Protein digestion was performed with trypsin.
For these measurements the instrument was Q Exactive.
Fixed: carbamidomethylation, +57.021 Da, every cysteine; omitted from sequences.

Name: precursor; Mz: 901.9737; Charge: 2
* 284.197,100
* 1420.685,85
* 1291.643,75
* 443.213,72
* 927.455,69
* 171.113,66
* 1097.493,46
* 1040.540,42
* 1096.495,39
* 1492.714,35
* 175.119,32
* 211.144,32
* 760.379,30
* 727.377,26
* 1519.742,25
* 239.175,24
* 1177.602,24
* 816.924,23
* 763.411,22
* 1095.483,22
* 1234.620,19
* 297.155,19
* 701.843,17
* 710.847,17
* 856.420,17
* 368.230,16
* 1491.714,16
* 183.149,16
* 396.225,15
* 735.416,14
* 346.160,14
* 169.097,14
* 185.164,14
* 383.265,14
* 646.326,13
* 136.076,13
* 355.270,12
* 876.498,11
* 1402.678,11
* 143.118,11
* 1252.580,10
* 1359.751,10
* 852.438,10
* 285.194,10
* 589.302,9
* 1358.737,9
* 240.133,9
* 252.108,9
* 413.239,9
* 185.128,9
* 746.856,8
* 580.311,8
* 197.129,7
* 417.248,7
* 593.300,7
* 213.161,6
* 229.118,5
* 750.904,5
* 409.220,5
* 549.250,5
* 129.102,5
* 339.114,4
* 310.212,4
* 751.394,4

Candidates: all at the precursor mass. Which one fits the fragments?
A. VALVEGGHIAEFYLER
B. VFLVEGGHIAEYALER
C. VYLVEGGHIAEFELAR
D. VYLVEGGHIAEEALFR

VALVEGGHIAEFYLER, option A.

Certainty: high
Marked peaks:
  136.076 immonium Y
  143.118 a2
  171.113 b2
  175.119 y1
  185.128 int. AL
  185.164 int. LV-28
  213.161 int. LV
  229.118 int. VE
  252.108 int. GGH
  284.197 b3
  355.270 a4
  383.265 b4
  413.239 int. ALVE
  417.248 y3
  580.311 y4
  589.302 y9^2+
  646.326 y11^2+
  701.843 y12-18^2+
  710.847 y12^2+
  727.377 y5
  735.416 a8
  760.379 y13^2+
  763.411 b8
  816.924 y14^2+
  852.438 y15^2+
  856.420 y6
  876.498 b9
  927.455 y7
  1040.540 y8
  1177.602 y9
  1234.620 y10
  1291.643 y11
  1402.678 y12-18
  1420.685 y12
  1519.742 y13